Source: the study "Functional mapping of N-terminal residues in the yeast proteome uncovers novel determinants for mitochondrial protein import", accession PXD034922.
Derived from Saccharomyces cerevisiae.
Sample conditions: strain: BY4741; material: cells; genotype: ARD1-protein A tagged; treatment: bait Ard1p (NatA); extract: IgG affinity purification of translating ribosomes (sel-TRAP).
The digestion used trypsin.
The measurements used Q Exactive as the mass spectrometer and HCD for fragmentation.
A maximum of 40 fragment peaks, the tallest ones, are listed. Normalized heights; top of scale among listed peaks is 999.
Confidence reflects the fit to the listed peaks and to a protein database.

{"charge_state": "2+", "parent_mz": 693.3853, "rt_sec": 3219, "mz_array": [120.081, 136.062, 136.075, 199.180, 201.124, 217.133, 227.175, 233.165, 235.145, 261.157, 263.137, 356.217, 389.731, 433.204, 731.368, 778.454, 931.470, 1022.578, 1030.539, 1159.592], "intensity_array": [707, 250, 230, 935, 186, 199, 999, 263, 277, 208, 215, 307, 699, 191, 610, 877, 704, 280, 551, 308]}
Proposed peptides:
#1 LLEVSLGIQGDNK, 0.99
Chemical formula: C60H104N16O21 | Share of listed intensity explained: 56% | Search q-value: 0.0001 | Source protein: N-terminal acetyltransferase A complex subunit NAT1 (NAT1, P12945) | Protein's organism: Saccharomyces cerevisiae | Order taken from the database: S5-L6, G7-Q9, G10-D11, N12-K13
Labelled peaks: 199.180 = a2 | 201.124 = int. SL | 227.175 = b2 | 261.157 = y2 | 356.217 = b3 | 433.204 = y4 | 731.368 = y7 | 931.470 = y9 | 1030.539 = y10 | 1159.592 = y11